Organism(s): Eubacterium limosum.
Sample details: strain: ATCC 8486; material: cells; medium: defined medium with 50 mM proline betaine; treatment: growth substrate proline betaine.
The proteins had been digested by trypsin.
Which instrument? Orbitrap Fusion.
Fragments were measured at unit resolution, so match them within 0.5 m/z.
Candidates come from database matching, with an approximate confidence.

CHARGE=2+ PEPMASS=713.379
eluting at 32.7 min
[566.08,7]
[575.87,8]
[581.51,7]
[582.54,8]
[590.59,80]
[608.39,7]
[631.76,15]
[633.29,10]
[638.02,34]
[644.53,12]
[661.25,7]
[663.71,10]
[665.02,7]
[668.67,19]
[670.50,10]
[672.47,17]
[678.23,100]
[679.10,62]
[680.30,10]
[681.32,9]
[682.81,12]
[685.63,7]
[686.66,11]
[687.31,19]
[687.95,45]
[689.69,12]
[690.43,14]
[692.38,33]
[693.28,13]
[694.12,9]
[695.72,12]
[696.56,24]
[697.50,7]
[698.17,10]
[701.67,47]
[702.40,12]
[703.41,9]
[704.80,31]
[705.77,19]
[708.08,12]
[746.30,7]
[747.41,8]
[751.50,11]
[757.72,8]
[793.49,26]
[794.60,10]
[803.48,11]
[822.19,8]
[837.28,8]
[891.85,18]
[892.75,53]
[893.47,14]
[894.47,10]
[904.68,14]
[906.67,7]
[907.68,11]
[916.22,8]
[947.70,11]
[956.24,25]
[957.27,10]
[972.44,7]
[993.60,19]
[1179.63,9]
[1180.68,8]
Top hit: VFWSLNANLAYK
Certainty: very high, 99%
PTMs: none
Molecular formula: C69H100N16O17
Monoisotopic mass: 1424.7452 Da
Intensity explained: 19%
Identified fragments:
590.59	y10 2+
704.80	p-H2O 2+
793.49	y7
993.60	y9
794.60	y7 13C
633.29	b5
1179.63	y10
747.41	b6
1180.68	y10 13C
608.39	y5
906.67	y8